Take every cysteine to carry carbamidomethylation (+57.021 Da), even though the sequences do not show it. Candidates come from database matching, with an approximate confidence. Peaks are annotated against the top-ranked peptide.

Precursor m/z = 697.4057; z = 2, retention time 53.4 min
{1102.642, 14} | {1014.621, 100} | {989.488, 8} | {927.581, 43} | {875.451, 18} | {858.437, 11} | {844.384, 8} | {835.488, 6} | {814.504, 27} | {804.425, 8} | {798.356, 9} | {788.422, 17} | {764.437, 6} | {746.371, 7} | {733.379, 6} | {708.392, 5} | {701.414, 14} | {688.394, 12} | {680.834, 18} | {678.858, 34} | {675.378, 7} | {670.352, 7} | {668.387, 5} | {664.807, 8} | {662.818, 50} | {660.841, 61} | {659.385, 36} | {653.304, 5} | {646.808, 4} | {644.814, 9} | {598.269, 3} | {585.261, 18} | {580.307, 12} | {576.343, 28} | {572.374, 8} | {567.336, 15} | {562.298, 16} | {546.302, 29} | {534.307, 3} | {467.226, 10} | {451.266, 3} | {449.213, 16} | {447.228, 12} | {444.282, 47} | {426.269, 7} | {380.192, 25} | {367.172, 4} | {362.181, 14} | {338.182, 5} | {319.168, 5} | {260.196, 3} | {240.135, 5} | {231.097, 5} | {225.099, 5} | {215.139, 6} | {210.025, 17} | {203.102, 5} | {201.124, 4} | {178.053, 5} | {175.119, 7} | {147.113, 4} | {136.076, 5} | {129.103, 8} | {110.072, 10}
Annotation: 147.11 y1 +K | 260.20 y2 +L | 444.28 y4 +PS | 572.37 y5 +K | 701.41 y6 +E | 814.50 y7 +L | 927.58 y8 +L | 1014.62 y9 +S | 576.34 y10++ +H | 380.19 b3 +ELH | 467.23 b4 +S | 580.31 b5 +L | 129.10 y1-H2O | 426.27 y4-H2O | 567.34 y10-H2O++ | 362.18 b3-H2O | 449.21 b4-H2O | 562.30 b5-H2O | 675.38 b6-H2O | 804.43 b7-H2O | 215.14 a2 | 688.39 parent-H2O++ | 201.12 int SL | 225.10 int HS | 338.18 int LHS | 451.27 int LHSL | 110.07 immonium H
Candidate sequences:
  ELHSLLEKPSLK (confidence 99%)
Mods: none
Molecular formula: C63H108N16O19
Explained intensity: 49%
Protein match: Uncharacterized protein (CHLRE_17g708250v5, A8IR89)
Precursor neutral mass: 1392.797 Da
Residues whose order the peaks leave open: E1-L2, P9-S10

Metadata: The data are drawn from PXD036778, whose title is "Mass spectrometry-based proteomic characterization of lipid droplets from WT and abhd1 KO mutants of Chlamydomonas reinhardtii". Sample organism: Chlamydomonas reinhardtii. Lipid droplets were isolated from nitrogen-starved Chlamydomonas reinhardtii wild type and two abhd1 insertional knockout mutants. Label-free proteomics compares the LD protein composition between the mutants and wild type, with three replicates each. Digested with trypsin. MS instrument: Q Exactive HF.